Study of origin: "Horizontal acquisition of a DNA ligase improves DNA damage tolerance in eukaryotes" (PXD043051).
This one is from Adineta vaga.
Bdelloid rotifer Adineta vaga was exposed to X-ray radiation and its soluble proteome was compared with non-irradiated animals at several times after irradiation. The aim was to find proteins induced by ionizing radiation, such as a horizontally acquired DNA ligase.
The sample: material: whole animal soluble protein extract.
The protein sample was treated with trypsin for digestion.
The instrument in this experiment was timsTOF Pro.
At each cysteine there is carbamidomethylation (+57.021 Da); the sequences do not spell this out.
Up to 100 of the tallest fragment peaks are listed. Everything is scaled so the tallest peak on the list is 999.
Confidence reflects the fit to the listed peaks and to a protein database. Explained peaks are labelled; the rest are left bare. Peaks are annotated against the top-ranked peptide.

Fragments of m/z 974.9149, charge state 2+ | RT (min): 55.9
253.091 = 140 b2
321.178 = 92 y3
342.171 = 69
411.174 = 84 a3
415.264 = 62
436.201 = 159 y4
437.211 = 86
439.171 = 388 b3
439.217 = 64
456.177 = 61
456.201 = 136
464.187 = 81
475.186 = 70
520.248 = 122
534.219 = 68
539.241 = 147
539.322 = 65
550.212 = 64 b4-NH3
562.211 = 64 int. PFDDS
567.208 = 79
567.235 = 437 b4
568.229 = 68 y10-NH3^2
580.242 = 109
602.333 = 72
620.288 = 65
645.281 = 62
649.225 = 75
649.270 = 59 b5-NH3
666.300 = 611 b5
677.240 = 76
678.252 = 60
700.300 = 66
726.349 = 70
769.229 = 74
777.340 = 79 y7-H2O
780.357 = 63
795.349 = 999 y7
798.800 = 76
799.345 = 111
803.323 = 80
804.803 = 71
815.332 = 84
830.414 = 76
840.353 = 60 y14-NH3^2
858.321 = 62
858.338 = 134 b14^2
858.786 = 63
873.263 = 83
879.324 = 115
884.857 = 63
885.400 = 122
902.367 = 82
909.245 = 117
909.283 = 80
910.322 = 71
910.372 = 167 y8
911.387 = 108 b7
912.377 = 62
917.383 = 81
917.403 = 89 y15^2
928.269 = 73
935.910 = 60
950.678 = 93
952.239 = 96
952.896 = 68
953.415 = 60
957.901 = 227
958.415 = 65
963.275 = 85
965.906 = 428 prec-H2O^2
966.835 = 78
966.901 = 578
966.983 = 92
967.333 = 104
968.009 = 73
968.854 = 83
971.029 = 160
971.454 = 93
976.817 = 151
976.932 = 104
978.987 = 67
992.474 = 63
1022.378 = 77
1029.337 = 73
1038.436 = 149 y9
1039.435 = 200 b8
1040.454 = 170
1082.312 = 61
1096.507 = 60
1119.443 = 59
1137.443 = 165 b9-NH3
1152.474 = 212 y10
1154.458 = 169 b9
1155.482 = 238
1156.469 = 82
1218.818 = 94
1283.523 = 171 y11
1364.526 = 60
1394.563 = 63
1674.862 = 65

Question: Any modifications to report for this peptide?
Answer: None.

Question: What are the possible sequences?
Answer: DHWQVMNQDPFDDSSK - 99%

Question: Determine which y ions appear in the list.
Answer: y3, y4, y7, y8, y9, y10, y11 and y15.

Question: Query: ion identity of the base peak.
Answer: The ion y7 accounts for m/z 795.349: the last 7 residues (PFDDSSK), charge 1+.

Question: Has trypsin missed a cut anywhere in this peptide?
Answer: No.

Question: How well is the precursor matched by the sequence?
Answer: The expected m/z is 974.9101, making the error +4.9 ppm.